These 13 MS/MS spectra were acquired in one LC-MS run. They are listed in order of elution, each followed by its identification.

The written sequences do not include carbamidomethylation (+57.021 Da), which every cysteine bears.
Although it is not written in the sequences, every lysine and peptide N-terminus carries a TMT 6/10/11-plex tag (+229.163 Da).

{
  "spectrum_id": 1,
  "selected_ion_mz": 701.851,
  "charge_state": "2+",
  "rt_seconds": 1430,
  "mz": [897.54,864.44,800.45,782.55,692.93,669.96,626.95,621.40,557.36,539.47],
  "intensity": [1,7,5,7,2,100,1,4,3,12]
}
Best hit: M(ox)EDAGDYK (prob. 0.90)
Backbone bonds with an ion: 3 of 7
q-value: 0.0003
Species: Homo sapiens
Matched peaks: 539.47 y2, 782.55 y5, 897.54 y6, 621.40 b3, 864.44 b6

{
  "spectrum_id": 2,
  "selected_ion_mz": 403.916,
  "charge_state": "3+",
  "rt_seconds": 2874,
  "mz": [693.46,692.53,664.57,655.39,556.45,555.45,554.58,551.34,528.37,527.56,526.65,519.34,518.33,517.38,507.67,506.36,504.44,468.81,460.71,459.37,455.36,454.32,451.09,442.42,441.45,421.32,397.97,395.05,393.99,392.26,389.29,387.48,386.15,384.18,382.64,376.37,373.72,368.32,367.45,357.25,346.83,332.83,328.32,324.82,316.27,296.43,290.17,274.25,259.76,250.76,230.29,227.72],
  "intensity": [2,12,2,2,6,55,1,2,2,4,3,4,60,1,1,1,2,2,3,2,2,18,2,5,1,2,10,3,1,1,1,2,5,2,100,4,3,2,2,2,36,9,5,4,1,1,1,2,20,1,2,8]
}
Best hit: VLLHPM(ox)VR (prob. 0.99)
Backbone bonds with an ion: 5 of 7
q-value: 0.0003
Species: Homo sapiens
Matched peaks: 421.32 y3, 259.76 y4²⁺, 328.32 y5²⁺, 442.42 b2, 555.45 b3, 692.53 b4, 346.83 b4²⁺, 468.81 b6²⁺, 527.56 a3, 518.33 y4 or b7²⁺, 397.97 precursor-H2O³⁺, 556.45 b3 isotope, 693.46 b4 isotope

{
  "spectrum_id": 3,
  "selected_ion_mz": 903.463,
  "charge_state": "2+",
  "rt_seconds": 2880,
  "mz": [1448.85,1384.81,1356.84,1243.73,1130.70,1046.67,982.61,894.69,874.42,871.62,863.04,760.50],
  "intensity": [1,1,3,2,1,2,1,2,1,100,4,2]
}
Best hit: QCLENQQLIM(ox)QR (prob. 0.90)
Backbone bonds with an ion: 5 of 11
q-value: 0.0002
Species: Homo sapiens
Matched peaks: 1046.67 y8, 1448.85 y11, 760.50 b4, 1130.70 b7, 1243.73 b8, 1356.84 b9, 894.69 precursor-H2O²⁺

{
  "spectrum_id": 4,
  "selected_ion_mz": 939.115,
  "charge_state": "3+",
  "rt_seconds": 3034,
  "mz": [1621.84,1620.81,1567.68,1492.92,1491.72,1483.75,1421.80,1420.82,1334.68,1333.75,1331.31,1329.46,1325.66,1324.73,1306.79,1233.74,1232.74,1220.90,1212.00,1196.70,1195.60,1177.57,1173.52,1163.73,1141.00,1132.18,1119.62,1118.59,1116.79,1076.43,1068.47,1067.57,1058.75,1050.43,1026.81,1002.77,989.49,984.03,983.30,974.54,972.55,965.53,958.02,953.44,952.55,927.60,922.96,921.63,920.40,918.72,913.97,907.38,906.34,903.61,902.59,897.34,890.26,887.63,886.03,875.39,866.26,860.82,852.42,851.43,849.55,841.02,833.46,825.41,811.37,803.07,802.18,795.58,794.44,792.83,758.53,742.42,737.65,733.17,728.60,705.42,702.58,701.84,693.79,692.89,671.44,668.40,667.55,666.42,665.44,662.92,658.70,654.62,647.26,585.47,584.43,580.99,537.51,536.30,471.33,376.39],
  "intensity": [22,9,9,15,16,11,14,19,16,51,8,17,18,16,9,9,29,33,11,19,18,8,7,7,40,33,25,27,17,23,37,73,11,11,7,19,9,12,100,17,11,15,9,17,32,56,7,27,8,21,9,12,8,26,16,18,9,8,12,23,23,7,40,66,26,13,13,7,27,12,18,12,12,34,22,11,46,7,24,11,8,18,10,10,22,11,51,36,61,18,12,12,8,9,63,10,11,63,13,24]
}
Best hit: QLISSGSSENTSAEQDTGEECK (prob. 0.99)
Backbone bonds with an ion: 19 of 21
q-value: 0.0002
Species: Homo sapiens
Matched peaks: 376.39 y1, 536.30 y2, 665.44 y3, 794.44 y4, 851.43 y5, 952.55 y6, 1067.57 y7, 1195.60 y8, 1324.73 y9, 662.92 y9²⁺, 792.83 y12²⁺, 849.55 y13²⁺, 913.97 y14²⁺, 1116.79 y19²⁺, 471.33 b2, 584.43 b3, 671.44 b4, 758.53 b5, 902.59 b7, 1118.59 b9, 1232.74 b10, 1333.75 b11, 667.55 b11²⁺, 1420.82 b12, 1491.72 b13, 1620.81 b14, 983.30 b17²⁺, 1141.00 b20²⁺, 1220.90 b21²⁺, 647.26 y3-H2O, 833.46 y5-H2O, 1177.57 y8-H2O, 972.55 b8-NH3, 737.65 b13-H2O²⁺, 802.18 b14-H2O²⁺, 1002.77 b18-H2O²⁺, 585.47 b3 isotope, 852.42 y5 isotope, 953.44 y6 isotope, 1068.47 y7 isotope, 1233.74 b10 isotope, 1334.68 b11 isotope, 1421.80 b12 isotope, 1492.92 b13 isotope

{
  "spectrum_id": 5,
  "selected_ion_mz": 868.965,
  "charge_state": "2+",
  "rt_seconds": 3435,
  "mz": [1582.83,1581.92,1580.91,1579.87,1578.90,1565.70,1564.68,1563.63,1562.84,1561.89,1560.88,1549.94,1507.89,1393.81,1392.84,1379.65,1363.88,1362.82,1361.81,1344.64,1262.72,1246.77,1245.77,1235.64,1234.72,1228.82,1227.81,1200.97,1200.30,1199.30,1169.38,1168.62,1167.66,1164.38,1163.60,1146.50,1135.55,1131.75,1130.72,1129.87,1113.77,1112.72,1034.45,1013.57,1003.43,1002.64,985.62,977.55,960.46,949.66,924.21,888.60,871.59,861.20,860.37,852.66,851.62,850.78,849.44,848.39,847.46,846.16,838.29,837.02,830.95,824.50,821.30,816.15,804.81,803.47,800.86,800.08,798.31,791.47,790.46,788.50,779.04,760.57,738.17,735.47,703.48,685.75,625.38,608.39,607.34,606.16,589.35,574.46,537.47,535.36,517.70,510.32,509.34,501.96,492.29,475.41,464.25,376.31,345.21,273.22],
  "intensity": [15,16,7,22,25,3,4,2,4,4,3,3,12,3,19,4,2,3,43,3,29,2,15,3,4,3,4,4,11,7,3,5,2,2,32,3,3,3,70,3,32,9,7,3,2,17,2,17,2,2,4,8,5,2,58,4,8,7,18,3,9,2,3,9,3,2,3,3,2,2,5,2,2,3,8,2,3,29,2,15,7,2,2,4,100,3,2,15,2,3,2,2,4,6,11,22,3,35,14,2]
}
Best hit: DFDQNQGEVVK (prob. 0.99)
Backbone bonds with an ion: 10 of 10
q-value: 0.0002
Species: Homo sapiens
Matched peaks: 376.31 y1, 475.41 y2, 574.46 y3, 703.48 y4, 760.57 y5, 888.60 y6, 1002.64 y7, 501.96 y7²⁺, 1130.72 y8, 1245.77 y9, 1392.84 y10, 345.21 b1, 492.29 b2, 607.34 b3, 735.47 b4, 849.44 b5, 977.55 b6, 1034.45 b7, 1163.60 b8, 1262.72 b9, 1361.81 b10, 871.59 y6-NH3, 985.62 y7-NH3, 1112.72 y8-H2O, 1227.81 y9-H2O, 589.35 b3-H2O, 960.46 b6-NH3, 1146.50 b8-NH3, 1344.64 b10-NH3, 464.25 a2, 860.37 precursor-H2O²⁺, 608.39 b3 isotope, 1131.75 y8 isotope, 1228.82 y9-H2O isotope, 1246.77 y9 isotope, 1362.82 b10 isotope, 1393.81 y10 isotope

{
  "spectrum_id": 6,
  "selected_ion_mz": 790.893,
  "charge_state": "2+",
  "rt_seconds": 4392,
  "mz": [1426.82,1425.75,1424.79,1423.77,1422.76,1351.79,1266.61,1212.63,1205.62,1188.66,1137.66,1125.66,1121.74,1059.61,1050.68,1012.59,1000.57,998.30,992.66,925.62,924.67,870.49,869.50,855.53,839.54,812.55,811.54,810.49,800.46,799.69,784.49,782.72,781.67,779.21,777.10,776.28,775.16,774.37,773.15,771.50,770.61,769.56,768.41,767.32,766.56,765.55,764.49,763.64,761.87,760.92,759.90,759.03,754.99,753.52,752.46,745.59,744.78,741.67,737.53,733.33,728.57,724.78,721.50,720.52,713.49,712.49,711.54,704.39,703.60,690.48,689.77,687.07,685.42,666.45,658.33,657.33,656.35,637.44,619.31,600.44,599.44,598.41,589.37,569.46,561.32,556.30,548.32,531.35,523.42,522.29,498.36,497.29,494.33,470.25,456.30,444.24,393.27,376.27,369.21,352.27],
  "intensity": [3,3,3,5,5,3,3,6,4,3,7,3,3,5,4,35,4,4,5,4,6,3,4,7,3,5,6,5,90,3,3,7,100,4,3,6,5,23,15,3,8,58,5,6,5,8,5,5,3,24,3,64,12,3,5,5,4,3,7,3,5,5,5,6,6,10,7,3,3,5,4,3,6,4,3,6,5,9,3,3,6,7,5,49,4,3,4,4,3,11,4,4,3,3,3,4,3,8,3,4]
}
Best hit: YEYDPDISPPR (prob. 0.99)
Backbone bonds with an ion: 7 of 10
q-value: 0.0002
Species: Homo sapiens
Matched peaks: 369.21 y3, 456.30 y4, 569.46 y5, 1059.61 y9, 1188.66 y10, 393.27 b1, 522.29 b2, 685.42 b3, 800.46 b4, 1012.59 b6, 1125.66 b7, 1212.63 b8, 352.27 y3-NH3, 666.45 y6-H2O, 494.33 a2, 523.42 b2 isotope

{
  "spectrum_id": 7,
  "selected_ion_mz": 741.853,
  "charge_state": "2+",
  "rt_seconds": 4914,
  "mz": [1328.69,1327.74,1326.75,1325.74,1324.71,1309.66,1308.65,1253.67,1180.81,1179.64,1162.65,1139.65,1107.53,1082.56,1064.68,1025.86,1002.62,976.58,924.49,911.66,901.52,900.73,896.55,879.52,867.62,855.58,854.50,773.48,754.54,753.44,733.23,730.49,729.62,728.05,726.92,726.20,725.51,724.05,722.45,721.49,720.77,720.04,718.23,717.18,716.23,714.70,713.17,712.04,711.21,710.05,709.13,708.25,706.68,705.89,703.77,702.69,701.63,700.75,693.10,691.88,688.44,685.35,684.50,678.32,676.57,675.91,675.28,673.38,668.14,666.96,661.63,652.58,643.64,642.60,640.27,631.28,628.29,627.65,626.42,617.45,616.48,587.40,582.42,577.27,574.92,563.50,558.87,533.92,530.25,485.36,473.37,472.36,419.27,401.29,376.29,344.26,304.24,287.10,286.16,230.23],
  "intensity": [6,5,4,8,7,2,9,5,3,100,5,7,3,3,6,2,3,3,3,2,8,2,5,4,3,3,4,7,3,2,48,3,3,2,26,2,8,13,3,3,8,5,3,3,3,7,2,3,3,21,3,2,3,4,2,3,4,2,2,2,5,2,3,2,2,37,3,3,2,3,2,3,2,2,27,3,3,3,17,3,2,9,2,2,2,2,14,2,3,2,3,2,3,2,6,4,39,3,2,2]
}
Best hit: NGWWQYDER (prob. 0.99)
Backbone bonds with an ion: 8 of 8
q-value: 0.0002
Species: Homo sapiens
Matched peaks: 304.24 y2, 419.27 y3, 896.55 y6, 1082.56 y7, 1139.65 y8, 344.26 b1, 587.40 b3, 773.48 b4, 901.52 b5, 1179.64 b7, 1308.65 b8, 879.52 y6-NH3, 1162.65 b7-NH3, 733.23 precursor-H2O²⁺, 1180.81 b7 isotope, 1309.66 b8 isotope

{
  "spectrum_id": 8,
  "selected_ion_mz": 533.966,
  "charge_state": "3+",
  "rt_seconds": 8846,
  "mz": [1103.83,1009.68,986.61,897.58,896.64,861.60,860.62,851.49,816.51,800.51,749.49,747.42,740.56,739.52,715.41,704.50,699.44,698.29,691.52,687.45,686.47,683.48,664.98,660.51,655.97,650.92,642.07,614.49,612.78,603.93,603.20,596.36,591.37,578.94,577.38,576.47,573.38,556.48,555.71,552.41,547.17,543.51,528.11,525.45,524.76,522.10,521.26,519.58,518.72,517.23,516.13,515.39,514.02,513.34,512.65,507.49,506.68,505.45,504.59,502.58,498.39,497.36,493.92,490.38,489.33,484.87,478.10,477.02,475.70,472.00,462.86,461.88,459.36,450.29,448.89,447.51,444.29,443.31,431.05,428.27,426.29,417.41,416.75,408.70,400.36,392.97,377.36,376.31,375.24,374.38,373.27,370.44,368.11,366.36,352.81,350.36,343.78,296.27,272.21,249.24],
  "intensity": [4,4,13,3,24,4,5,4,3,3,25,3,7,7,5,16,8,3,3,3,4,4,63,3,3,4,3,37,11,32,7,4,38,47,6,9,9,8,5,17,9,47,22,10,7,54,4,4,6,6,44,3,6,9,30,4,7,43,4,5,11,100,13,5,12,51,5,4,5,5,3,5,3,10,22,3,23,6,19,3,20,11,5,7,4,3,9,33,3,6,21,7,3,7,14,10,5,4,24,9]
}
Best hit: VVYSAFLM(ox)ATPR (prob. 0.99)
Backbone bonds with an ion: 8 of 11
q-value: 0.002
Species: Homo sapiens
Matched peaks: 272.21 y2, 373.27 y3, 444.29 y4, 352.81 y6²⁺, 851.49 y7, 461.88 y8²⁺, 428.27 b2, 749.49 b5, 896.64 b6, 448.89 b6²⁺, 1009.68 b7, 578.94 b8²⁺, 614.49 b9²⁺, 664.98 b10²⁺, 417.41 y7-H2O²⁺, 400.36 a2, 426.29 y7²⁺ or y4-H2O, 505.45 y9²⁺ or b7²⁺, 573.38 b3-H2O or y5-H2O, 591.37 y5 or b3, 704.50 y6 or b11-H2O²⁺, 528.11 precursor-H2O³⁺, 374.38 y3 isotope, 897.58 b6 isotope

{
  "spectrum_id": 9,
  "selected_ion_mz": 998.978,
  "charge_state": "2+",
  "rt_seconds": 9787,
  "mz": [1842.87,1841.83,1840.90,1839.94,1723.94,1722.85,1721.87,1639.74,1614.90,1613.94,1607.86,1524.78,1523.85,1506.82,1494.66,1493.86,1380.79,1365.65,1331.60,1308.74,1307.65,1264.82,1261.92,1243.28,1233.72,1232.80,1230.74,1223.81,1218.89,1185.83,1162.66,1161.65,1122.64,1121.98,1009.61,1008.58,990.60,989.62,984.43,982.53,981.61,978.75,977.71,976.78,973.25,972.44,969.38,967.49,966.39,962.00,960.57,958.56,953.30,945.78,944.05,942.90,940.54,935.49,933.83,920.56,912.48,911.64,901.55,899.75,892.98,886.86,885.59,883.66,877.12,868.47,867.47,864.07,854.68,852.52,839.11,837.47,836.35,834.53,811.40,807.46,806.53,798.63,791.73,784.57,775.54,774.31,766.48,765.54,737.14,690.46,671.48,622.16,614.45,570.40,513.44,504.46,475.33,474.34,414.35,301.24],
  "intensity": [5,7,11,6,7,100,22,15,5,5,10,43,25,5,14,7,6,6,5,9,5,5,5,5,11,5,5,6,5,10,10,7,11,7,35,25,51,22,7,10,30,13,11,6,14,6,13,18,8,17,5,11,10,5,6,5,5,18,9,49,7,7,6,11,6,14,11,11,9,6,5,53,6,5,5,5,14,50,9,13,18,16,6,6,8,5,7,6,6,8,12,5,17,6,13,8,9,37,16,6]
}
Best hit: EDGSFAGDIWGEIDTR (prob. 0.99)
Backbone bonds with an ion: 7 of 15
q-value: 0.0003
Species: Homo sapiens
Matched peaks: 504.46 y4, 690.46 y6, 989.62 y8, 1161.65 y10, 1232.80 y11, 1523.85 y14, 474.34 b2, 765.54 b5, 836.35 b6, 1008.58 b8, 1307.65 b10, 1493.86 b12, 1721.87 b14, 1506.82 y14-NH3, 513.44 b3-H2O, 475.33 b2 isotope, 837.47 b6 isotope

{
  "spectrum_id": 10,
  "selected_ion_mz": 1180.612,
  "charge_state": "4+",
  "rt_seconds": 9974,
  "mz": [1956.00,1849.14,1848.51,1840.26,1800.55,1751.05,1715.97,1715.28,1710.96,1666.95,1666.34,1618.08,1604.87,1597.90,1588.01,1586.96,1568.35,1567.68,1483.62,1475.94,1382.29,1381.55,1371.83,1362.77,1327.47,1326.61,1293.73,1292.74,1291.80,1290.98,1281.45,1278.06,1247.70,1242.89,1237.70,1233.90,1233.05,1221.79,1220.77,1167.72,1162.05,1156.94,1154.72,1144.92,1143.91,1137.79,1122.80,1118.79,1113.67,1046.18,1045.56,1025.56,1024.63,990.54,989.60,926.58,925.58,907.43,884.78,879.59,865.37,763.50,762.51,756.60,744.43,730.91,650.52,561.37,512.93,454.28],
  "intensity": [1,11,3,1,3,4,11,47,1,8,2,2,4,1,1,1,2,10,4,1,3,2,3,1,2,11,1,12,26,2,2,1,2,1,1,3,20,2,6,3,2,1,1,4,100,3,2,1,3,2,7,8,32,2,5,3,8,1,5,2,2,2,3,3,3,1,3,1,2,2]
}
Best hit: GSESATYVPVAPPTPAWQPEIKPEPAWHDQDETSSVK (prob. 0.90)
Backbone bonds with an ion: 12 of 36
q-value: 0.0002
Species: Homo sapiens
Matched peaks: 879.59 y6, 1122.80 y8, 1326.61 y19²⁺, 884.78 y19³⁺, 1483.62 y21²⁺, 989.60 y21³⁺, 1567.68 y23²⁺, 1045.56 y23³⁺, 1618.08 y24²⁺, 1666.34 y25²⁺, 1715.28 y26²⁺, 1143.91 y26³⁺, 1167.72 y27³⁺, 1848.51 y29²⁺, 1233.05 y29³⁺, 762.51 b6, 925.58 b7, 1024.63 b8, 1220.77 b10, 1291.80 b11, 744.43 b6-H2O, 926.58 b7 isotope, 1025.56 b8 isotope, 1221.79 b10 isotope, 1292.74 b11 isotope

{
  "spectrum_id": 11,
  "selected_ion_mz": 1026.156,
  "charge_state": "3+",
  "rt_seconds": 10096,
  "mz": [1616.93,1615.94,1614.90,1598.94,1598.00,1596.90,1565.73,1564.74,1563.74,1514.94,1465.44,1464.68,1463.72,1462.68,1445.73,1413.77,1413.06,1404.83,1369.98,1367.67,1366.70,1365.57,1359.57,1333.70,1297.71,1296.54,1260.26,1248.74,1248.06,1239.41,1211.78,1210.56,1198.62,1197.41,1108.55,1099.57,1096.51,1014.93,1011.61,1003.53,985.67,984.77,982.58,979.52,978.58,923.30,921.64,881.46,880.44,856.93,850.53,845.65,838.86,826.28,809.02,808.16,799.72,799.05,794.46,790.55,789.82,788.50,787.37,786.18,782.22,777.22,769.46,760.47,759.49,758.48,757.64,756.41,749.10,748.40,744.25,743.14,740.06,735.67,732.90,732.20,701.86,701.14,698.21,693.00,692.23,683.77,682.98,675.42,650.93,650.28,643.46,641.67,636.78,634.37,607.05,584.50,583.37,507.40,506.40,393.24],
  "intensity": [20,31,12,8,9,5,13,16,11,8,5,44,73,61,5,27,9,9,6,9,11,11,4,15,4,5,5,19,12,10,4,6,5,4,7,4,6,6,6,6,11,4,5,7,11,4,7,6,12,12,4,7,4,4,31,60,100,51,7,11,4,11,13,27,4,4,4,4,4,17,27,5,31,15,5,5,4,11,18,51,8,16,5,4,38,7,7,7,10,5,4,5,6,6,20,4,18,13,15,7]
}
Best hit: LSCLFAGPHSTLTPPCSPPEDGLCPH (prob. 0.99)
Backbone bonds with an ion: 12 of 25
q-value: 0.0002
Species: Homo sapiens
Matched peaks: 583.37 y5, 698.21 y6, 1108.55 y10, 1365.57 y12, 1462.68 y13, 732.20 y13²⁺, 1563.74 y14, 838.86 y15²⁺, 850.53 b5, 921.64 b6, 978.58 b7, 607.05 b9²⁺, 701.14 b11²⁺, 757.64 b12²⁺, 1614.90 b13, 808.16 b13²⁺, 856.93 b14²⁺, 1248.06 b21²⁺, 1413.06 b24²⁺, 880.44 y16-H2O²⁺, 799.05 b13-H2O²⁺, 584.50 y5 isotope, 979.52 b7 isotope, 1366.70 y12 isotope

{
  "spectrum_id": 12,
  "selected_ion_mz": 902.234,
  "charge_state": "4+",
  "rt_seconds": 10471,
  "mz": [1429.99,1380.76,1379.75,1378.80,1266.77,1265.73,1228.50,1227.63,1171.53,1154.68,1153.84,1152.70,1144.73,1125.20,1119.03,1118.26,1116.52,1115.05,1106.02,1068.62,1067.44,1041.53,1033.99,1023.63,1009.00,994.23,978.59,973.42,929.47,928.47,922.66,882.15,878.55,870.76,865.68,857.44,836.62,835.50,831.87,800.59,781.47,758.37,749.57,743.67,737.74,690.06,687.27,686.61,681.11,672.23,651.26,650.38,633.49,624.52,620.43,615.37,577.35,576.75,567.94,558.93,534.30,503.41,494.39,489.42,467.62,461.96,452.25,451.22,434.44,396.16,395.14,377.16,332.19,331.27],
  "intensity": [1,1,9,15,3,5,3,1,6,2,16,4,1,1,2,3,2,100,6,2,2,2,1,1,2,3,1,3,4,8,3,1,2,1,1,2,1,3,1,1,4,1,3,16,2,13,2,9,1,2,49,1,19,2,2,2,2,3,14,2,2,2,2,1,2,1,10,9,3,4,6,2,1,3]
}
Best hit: TTGMSQSTELLPDATDEEVAPPKPPLPGIR (prob. 0.99)
Backbone bonds with an ion: 10 of 29
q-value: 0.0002
Species: Homo sapiens
Matched peaks: 749.57 y7, 651.26 y10²⁺, 686.61 y11²⁺, 973.42 y16²⁺, 1115.05 y19²⁺, 743.67 y19³⁺, 1171.53 y20²⁺, 331.27 b1, 620.43 b4, 835.50 b6, 1152.70 b9, 1265.73 b10, 633.49 b10²⁺, 1378.80 b11, 690.06 b11²⁺, 1118.26 b19²⁺, 1153.84 b20²⁺, 836.62 b6 isotope, 1266.77 b10 isotope, 1379.75 b11 isotope

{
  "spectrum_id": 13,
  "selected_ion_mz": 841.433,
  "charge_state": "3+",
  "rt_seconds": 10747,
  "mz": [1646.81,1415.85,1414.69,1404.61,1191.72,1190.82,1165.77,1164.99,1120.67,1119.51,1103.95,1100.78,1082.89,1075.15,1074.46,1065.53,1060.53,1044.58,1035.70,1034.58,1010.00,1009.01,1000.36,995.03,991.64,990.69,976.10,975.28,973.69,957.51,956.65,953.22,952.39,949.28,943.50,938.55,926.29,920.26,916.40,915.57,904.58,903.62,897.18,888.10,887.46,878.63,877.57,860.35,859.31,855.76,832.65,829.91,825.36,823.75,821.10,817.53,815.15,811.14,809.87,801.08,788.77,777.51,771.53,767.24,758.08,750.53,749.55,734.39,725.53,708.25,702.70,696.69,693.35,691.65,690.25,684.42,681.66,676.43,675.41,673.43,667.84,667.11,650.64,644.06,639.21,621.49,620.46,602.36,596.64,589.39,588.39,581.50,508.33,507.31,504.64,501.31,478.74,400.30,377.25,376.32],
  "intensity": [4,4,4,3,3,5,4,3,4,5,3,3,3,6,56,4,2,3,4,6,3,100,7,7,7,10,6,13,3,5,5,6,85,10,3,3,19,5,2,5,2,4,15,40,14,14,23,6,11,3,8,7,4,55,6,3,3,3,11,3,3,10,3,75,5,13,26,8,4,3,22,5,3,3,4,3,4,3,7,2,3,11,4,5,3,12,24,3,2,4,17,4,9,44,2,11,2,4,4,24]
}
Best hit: GHGGGFLTSCEAELQELMK (prob. 0.99)
Backbone bonds with an ion: 9 of 18
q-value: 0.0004
Species: Homo sapiens
Matched peaks: 376.32 y1, 507.31 y2, 620.46 y3, 749.55 y4, 877.57 y5, 990.69 y6, 1190.82 y8, 956.65 b8, 667.11 b11²⁺, 702.70 b12²⁺, 767.24 b13²⁺, 823.75 b14²⁺, 887.46 b15²⁺, 952.39 b16²⁺, 1074.46 b18²⁺, 938.55 b8-H2O, 377.25 y1 isotope, 508.33 y2 isotope, 621.49 y3 isotope, 750.53 y4 isotope, 878.63 y5 isotope, 991.64 y6 isotope, 1191.72 y8 isotope

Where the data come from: The sample derives from Homo sapiens. Sample details: run type: fraction series; strain: Jurkat; material: cells; health: T-cell acute lymphoblastic leukemia cell line; time: 4 hours; tmt channels: vehicle (DMSO) x3, ALV1 1 µM, ALV2 1 µM; fraction: 18. Digestion was done with trypsin. The peptide ions were fragmented by CID; the mass spectrometer was Orbitrap Fusion Lumos. The fragment scans are low resolution (about ±0.5 m/z).